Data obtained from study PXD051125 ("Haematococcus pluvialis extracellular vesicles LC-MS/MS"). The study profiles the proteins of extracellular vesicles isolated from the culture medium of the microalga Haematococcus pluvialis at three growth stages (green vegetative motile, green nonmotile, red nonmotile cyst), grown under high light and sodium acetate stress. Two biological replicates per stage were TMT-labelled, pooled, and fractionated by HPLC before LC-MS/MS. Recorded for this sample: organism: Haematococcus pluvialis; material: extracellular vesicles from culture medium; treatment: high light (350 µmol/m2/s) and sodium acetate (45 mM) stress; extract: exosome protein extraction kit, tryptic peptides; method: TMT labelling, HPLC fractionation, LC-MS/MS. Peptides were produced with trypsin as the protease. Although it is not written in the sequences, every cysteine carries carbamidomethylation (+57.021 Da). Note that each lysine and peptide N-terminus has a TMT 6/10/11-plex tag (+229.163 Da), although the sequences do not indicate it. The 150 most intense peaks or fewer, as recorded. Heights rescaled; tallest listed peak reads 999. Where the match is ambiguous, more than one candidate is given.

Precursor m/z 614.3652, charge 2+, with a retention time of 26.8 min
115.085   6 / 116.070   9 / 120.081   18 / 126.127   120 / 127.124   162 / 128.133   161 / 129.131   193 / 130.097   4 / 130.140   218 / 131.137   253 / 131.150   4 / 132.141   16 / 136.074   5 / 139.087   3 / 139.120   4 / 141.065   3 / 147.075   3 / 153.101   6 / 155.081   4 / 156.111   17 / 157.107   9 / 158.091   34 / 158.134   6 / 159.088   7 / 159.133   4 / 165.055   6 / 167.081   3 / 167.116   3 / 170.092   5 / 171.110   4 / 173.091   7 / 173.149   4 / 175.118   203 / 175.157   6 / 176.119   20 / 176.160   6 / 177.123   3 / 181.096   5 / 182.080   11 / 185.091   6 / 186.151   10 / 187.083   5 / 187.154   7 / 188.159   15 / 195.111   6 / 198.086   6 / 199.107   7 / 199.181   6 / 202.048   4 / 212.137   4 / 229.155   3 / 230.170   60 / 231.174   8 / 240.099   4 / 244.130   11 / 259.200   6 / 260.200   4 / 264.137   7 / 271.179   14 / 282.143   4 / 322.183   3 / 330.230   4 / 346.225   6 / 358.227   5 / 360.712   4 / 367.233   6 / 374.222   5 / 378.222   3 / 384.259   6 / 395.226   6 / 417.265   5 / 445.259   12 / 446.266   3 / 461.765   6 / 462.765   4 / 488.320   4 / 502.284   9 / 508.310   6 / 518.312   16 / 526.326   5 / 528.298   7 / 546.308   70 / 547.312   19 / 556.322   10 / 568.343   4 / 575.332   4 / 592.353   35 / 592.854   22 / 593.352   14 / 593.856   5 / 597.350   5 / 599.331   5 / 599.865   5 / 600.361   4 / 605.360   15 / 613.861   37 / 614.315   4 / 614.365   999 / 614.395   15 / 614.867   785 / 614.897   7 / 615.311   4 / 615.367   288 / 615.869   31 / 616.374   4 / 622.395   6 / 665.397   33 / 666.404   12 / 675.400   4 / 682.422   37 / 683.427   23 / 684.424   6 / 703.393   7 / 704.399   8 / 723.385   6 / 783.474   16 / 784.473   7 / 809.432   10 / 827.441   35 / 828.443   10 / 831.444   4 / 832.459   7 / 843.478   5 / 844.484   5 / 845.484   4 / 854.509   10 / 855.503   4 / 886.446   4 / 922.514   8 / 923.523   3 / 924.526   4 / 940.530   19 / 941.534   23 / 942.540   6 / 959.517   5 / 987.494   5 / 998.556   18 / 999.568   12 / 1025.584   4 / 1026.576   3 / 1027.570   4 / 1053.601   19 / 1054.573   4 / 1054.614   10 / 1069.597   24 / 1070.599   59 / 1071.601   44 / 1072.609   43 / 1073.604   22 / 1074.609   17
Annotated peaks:
- y1 +R, 175.118
- y4 +SLL, 488.320
- y6 +PP, 682.422
- y7 +T, 783.474
- y8 +A, 854.509
- y9 +S, 941.534
- b2 +GS, 374.222
- b3 +A, 445.259
- b4 +T, 546.308
- b7 +PPS, 827.441
- b8 +L, 940.530
- b9 +L, 1053.601
- y1-H2O, 157.107
- y1-NH3, 158.091
- y2-NH3, 271.179
- y3-NH3, 384.259
- y5-NH3, 568.343
- y6-NH3, 665.397
- y9-NH3, 924.526
- b4-H2O, 528.298
- b7-H2O, 809.432
- b8-H2O, 922.514
- a1, 259.200
- a2, 346.225
- a3, 417.265
- a4, 518.312
- precursor-H2O^2, 605.360
- precursor^2, 614.365
- int(AT-H2O), 155.081
- int(PS-H2O), 167.081
- int(PP-CO), 167.116
- int(AT), 173.091
- int(TP-H2O), 181.096
- int(PS), 185.091
- int(PP), 195.111
- int(TP), 199.107
- int(PPS), 282.143
- int(PPSL), 395.226
- int(PPSLL), 508.310
- cleaved tag, 230.170
- reporter, 126.127
- reporter, 127.124
- reporter, 128.133
- reporter, 129.131
- reporter, 130.140
- reporter, 131.137
- reporter, 131.150
- reporter+i, 132.141
- y1+i, 176.119
- y1+2i, 177.123
- cleaved tag+i, 231.174
- b3+i, 446.266
- b4+i, 547.312
- precursor^2+i, 614.867
- precursor^2+2i, 615.367
- precursor^2+3i, 615.869
- y6-NH3+i, 666.404
- y6+i, 683.427
- y7+i, 784.473
- b7+i, 828.443
- b8-H2O+i, 923.523
- y9+i, 942.540
Possible identities:
1. GSATPPSLLR (99%)
Elemental formula: C51[13C]4H95N14[15N]O16
Theoretical neutral mass: 1226.7186 Da
Bond coverage: 8 of 9
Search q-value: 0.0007
Order taken from the database: none